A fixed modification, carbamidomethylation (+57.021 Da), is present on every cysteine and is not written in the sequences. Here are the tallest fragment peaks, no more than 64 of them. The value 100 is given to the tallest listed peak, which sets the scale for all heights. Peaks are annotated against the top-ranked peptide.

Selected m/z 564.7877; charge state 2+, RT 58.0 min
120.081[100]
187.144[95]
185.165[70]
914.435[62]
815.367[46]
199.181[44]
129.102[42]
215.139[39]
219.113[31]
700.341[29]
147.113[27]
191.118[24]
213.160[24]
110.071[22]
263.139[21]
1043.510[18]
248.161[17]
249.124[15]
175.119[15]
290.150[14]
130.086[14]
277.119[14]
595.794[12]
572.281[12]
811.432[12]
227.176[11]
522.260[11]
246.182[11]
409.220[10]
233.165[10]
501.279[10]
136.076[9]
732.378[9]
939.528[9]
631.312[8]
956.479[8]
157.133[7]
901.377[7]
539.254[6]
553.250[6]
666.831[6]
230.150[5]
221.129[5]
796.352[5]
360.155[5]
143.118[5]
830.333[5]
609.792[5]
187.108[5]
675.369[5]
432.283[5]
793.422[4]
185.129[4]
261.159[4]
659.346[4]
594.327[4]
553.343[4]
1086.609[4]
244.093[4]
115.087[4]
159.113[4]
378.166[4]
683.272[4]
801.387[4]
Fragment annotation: 120.081 is F immonium; 136.076 is Y immonium; 175.119 is y1+; 187.144 is a2+; 215.139 is b2+; 409.220 is y3+; 572.281 is y4+; 700.341 is y5+; 815.367 is y6+; 914.435 is y7+
First choice: TLVDQYFSR, 99%
Mods: none; Molecular formula: C51H77N13O16; Share of listed intensity explained: 39%; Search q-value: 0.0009

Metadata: Protease for the digest: trypsin. Fragmentation by HCD; spectra measured on Orbitrap Exploris 480.